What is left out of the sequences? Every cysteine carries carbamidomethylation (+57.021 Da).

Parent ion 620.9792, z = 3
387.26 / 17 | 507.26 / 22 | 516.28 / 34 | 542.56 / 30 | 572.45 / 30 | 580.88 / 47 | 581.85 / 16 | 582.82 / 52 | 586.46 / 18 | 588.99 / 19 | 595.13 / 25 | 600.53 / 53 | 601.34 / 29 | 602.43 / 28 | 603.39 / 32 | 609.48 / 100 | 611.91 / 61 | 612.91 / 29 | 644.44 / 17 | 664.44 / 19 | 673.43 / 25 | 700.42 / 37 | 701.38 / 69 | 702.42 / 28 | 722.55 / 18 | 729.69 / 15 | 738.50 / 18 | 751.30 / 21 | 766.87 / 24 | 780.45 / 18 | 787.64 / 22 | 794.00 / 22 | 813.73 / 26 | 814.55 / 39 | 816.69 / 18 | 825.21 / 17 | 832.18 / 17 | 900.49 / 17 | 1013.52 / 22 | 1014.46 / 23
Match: SFTIHITDNMGQEVIR
Assignment confidence: 0.99
PTMs: none; Chemical formula: C80H129N23O26S; Mass error: -2.3 ppm; Share of listed intensity explained: 37%; Bonds covered: 5 of 15; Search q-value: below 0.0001; Neutral mass: 1859.916 Da
Ion assignments: {"387.26": "y3", "516.28": "y4", "644.44": "y5", "701.38": "y6", "580.88": "b10++", "609.48": "b11++", "673.43": "b12++", "787.64": "b14++", "600.53": "b11-H2O++", "664.44": "b12-H2O++", "702.42": "y6 isotope"}

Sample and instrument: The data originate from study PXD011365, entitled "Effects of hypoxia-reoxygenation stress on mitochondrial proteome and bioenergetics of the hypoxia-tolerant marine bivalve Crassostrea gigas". The sample was taken from Magallana gigas. The sample: material: gill mitochondria; extract: phosphoprotein-enriched mitochondrial proteins. Digestion: trypsin. Fragment tolerance: 0.5 m/z.